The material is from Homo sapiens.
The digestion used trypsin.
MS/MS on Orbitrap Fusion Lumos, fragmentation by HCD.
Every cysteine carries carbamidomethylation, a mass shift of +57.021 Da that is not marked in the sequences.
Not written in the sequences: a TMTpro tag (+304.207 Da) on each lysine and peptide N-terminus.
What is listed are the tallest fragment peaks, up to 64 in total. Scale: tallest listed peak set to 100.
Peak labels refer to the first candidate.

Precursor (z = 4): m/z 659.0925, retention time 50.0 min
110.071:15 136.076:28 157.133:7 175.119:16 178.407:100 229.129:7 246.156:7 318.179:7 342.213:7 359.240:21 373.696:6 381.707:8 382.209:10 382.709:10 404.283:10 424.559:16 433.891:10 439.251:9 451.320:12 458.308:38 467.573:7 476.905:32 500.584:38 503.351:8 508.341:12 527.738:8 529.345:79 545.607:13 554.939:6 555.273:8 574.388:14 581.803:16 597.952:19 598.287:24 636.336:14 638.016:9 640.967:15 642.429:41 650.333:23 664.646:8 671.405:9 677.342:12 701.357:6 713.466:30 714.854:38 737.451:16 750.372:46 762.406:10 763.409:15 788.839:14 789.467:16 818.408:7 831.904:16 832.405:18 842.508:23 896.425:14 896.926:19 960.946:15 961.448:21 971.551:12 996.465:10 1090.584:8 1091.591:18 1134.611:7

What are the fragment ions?
110.071 → Imm-H
136.076 → Imm-Y
175.119 → y1
229.129 → y2-NH3
246.156 → y2
342.213 → y3-NH3
359.240 → y3
404.283 → b1
433.891 → b8^3+
458.308 → y4
476.905 → b9^3+
500.584 → b10^3+
503.351 → b2
529.345 → y5
554.939 → b11^3+
555.273 → b11^3+ M+1
574.388 → b3
581.803 → b7^2+
597.952 → b12^3+
598.287 → b12^3+ M+1
640.967 → b13^3+
642.429 → y6
650.333 → b8^2+
664.646 → b14^3+
713.466 → y7
714.854 → b9^2+
737.451 → b4
750.372 → b10^2+
831.904 → b11^2+
832.405 → b11^2+ M+1
842.508 → y8
896.425 → b12^2+
896.926 → b12^2+ M+1
960.946 → b13^2+
961.448 → b13^2+ M+1
971.551 → y9
996.465 → b14^2+
1134.611 → y10

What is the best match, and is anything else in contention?
VVAYHCQHEAYEEALAVLAR
How sure: 0.99
Alternatives: n/a

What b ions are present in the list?
b1, b2, b3, b4, b7, b8, b9, b10, b11, b12, b13 and b14.